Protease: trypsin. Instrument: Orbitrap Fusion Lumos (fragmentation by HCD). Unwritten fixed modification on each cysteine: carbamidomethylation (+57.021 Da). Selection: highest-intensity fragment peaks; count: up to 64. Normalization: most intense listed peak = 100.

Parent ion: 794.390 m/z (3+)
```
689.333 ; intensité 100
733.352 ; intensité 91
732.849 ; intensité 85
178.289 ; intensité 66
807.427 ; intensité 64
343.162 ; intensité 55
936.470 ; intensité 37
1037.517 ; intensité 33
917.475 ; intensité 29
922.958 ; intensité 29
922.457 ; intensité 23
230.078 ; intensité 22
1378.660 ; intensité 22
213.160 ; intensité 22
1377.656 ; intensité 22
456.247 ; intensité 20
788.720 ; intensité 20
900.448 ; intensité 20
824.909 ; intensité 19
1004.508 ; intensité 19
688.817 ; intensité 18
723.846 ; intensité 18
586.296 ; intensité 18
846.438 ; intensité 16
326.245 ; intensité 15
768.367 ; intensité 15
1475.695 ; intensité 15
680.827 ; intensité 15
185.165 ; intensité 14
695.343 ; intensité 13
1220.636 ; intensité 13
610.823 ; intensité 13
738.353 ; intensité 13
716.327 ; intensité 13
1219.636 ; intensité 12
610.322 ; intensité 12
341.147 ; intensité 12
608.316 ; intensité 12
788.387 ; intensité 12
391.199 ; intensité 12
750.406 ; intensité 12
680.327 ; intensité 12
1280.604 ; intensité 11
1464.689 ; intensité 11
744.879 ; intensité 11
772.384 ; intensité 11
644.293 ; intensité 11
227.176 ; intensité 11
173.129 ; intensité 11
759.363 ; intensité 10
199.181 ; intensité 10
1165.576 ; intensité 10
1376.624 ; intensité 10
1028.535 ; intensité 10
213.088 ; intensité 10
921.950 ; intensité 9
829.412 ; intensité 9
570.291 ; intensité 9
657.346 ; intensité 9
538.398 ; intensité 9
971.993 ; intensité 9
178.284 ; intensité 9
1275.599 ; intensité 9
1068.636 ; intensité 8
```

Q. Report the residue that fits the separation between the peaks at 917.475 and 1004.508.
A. The step is 87.033; serine (S) has residue mass 87.032 and matches it.

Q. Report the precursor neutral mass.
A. A neutral mass of 2380.148 Da follows from (m/z − 1.00728) × 3.

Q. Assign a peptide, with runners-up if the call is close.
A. NDLINYLASPDQTEGFDDLIK, 0.99

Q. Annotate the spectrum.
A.
- 750.406: y6
- 807.427: y7
- 936.470: y8
- 1037.517: y9
- 1165.576: y10
- 1280.604: y11
- 1377.656: y12
- 689.333: y12 2+
- 1464.689: y13
- 732.849: y13 2+
- 768.367: y14 2+
- 824.909: y15 2+
- 230.078: b2
- 343.162: b3
- 456.247: b4
- 570.291: b5
- 733.352: b6
- 846.438: b7
- 917.475: b8
- 1004.508: b9
- 680.327: y12-H2O 2+
- 723.846: y13-H2O 2+
- 759.363: y14-H2O 2+
- 716.327: b6-NH3
- 829.412: b7-NH3
- 900.448: b8-NH3
- 788.387: precursor-H2O 3+
- 788.720: precursor-NH3 3+
- 199.181: internal LI-CO
- 213.088: internal PD
- 227.176: internal LI
- 341.147: internal PDQ
- 391.199: internal INY
- 680.827: y12-H2O 2+ M+1
- 1378.660: y12 M+1